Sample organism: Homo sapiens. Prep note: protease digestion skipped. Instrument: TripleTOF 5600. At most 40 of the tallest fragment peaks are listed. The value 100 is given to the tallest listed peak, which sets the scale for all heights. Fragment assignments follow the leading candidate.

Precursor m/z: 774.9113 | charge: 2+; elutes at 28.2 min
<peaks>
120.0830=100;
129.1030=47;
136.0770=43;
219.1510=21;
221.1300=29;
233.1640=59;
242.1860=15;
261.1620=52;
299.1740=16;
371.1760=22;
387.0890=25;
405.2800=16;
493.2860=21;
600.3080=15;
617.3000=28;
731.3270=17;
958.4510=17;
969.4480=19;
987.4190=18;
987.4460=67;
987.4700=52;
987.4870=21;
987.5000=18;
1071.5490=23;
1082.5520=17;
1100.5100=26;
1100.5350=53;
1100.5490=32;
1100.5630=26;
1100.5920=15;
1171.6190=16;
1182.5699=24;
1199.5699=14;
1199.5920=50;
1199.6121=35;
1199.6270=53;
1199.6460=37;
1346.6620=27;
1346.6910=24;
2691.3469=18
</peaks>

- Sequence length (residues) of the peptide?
  Residues: 14.

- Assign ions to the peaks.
  242.19	b2 +LK
617.30	b5 +EMD
731.33	b6 +N
987.45	b9 +AGQ
1100.54	b10 +L
1199.61	b11 +V
600.31	b11++
1346.69	b12 +F
969.45	b9-H2O
1182.57	b11-NH3
1171.62	a11
120.08	imm(F)

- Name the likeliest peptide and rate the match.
  LKEMDNAGQLVFLA (confidence 99%)

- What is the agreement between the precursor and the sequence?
  The calculated m/z is 774.9082, so the error is +4.1 ppm.

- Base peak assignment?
  m/z 120.0830 is imm(F): the immonium ion of phenylalanine.

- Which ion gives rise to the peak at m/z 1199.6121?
  The peak at m/z 1199.6121 is the ion b11, which here means the first 11 residues (LKEMDNAGQLV), charge 1+.